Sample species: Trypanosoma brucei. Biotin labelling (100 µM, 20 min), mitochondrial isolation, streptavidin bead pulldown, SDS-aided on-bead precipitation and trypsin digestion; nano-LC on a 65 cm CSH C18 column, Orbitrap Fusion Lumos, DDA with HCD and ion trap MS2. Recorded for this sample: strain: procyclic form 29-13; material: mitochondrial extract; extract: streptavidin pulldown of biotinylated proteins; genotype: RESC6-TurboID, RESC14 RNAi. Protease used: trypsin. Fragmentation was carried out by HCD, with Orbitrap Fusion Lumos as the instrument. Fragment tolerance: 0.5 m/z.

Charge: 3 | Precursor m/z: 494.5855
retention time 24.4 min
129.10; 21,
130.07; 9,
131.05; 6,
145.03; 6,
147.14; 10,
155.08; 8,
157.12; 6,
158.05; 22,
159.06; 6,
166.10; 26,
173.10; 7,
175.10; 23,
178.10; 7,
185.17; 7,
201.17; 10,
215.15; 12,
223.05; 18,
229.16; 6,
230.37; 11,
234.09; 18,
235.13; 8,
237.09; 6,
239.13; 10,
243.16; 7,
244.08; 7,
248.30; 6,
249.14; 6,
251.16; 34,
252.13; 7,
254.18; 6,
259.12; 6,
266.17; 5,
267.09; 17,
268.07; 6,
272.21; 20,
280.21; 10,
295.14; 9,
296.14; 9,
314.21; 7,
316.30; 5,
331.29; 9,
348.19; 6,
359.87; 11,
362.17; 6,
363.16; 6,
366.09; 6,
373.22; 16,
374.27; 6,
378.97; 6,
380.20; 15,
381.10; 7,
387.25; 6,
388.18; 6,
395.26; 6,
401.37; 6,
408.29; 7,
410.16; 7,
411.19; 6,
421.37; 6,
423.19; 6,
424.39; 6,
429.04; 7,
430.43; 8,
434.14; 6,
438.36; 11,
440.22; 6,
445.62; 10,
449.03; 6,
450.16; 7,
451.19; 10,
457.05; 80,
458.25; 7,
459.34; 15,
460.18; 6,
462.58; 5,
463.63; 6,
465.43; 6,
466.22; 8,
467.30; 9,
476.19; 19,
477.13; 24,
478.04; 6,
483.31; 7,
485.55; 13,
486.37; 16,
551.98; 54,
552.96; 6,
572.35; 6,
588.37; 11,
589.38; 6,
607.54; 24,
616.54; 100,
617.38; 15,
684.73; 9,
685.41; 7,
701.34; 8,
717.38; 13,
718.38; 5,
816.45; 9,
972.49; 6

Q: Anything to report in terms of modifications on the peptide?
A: The answer is no.

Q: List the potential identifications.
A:
1. LHELAAEEEERR (prob. 99%)

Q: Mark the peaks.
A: y1 (175.10), y2 (331.29), y2 2+ (166.10), y4 2+ (295.14), y5 2+ (359.87), y6 2+ (424.39), y9 2+ (551.98), y10 2+ (616.54), y11 2+ (684.73), y11 3+ (457.05), b2 (251.16), b3 (380.20), y1-NH3 (158.05), y8-H2O 2+ (486.37), b8-H2O 2+ (438.36), a2 (223.05)

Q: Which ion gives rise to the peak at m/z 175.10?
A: What appears at m/z 175.10 is y1, namely the last residue (R), charge 1+.

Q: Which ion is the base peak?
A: The peak at m/z 616.54 is the ion y10 2+, which here means the last 10 residues (ELAAEEEERR), charge 2+.